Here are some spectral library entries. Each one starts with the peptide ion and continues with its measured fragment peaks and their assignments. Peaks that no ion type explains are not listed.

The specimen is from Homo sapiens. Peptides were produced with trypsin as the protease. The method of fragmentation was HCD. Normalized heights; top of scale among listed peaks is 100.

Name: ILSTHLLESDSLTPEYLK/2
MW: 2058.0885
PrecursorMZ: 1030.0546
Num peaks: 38
147.113 15 y1+
199.180 7 a2+
227.102 19 PE internal
227.175 12 b2+
251.150 7 HL internal
260.196 16 y2+
326.145 7 STH internal
390.166 28 PEY internal
423.260 19 y3+
439.229 16 LSTH internal
503.247 12 PEYL internal
524.320 26 a5+
534.301 15 b5-H2O+
552.313 51 b5+
631.347 6 y5-H2O+
637.398 16 a6+
647.386 6 b6-H2O+
649.355 100 y5+
665.393 41 b6+
750.402 18 y6+
778.481 21 b7+
822.921 15 y14++
907.523 20 b8+
950.520 21 y8+
1021.046 14 prec-H2O++
1109.587 12 b10+
1152.584 29 y10+
1178.599 7 b11-H2O+
1196.594 52 b11+
1281.624 26 y11+
1291.694 7 b12-H2O+
1309.680 35 b12+
1310.692 37 b12+ 13C
1392.742 19 b13-H2O+
1394.713 49 y12+
1410.748 32 b13+
1507.788 27 b14+
1644.852 12 y14+
Probability: 99%